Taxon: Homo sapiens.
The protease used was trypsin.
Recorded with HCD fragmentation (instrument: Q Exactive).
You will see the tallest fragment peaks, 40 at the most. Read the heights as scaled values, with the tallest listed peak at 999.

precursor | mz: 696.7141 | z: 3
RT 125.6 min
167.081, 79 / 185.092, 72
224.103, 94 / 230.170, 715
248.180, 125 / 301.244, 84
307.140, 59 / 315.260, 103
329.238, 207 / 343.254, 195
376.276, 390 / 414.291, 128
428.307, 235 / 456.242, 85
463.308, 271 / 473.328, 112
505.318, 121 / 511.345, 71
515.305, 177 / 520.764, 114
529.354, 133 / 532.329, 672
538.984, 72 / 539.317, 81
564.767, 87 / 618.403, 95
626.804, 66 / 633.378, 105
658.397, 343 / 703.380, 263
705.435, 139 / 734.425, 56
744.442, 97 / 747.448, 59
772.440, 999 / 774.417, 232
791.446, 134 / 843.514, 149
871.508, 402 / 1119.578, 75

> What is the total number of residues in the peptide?
The peptide has 15 residues.

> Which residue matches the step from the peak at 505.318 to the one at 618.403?
With a residue mass of 113.084, leucine or isoleucine (L/I) matches the gap of 113.085.

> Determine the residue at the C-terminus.
Lysine [K].

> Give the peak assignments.
230.170 intact tag
376.276 y1
456.242 b7++
505.318 y2
520.764 b8++
618.403 y3
626.804 b10-H2O++
703.380 b5
705.435 y4
774.417 b6

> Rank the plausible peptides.
[TMT6plex]-ASSLDAHEETISIEK[TMT6plex]
Probability: 99%